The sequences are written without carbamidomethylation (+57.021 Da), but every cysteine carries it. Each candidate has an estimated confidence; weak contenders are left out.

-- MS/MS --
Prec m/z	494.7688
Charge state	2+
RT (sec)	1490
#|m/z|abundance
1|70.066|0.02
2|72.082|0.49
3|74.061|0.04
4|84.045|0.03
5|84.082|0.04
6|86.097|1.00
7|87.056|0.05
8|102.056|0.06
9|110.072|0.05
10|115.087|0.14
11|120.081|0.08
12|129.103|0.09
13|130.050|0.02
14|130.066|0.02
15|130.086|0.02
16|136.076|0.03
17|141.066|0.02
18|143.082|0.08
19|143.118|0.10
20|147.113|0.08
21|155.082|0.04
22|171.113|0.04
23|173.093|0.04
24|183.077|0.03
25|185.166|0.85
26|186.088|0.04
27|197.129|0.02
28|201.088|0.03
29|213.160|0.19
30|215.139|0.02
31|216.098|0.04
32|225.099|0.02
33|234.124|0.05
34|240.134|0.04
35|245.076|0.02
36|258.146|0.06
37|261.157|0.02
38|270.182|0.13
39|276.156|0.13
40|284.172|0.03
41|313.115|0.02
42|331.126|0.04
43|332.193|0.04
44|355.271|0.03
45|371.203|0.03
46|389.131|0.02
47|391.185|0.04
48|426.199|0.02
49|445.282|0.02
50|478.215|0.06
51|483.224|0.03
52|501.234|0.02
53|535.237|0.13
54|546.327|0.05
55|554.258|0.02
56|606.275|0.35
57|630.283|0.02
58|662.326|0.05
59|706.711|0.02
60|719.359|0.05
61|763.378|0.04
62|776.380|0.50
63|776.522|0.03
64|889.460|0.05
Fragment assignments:
immonium V 72.08
immonium E-H2O 84.05
immonium K-NH3 84.08
immonium L/I 86.10
immonium E 102.06
y1-H2O 129.10
y1-NH3 130.09
internal IG-CO 143.12
y1 147.11
internal IG 171.11
a2 185.17
b2 213.16
internal AGS 216.10
internal DE 245.08
y2-H2O 258.15
b3 270.18
y2 276.16
internal AGSD 331.13
internal GSDE 389.13
y3 391.19
y4 478.22
y5 535.24
y6 606.28
y7 719.36
y8 776.38
y9 889.46
Proposed sequence: VIGIAGSDEK (confidence 0.99)
Mods: none
Theoretical neutral mass: 987.5237 Da
Intensity explained: 77%
Protein: Dehydrogenase FUB6 (FUG_LOCUS211466, A0A2H3GU77)
Position in protein: 190-199
Species: Gibberella zeae
Observed mass: 987.523 Da
Stretches of unproven order: none

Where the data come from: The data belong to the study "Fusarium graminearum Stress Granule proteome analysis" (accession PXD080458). The sample derives from Fusarium graminearum. Recorded for this sample: extract: stress granule-enriched fraction. Cleaved with trypsin. For these measurements the instrument was Q Exactive.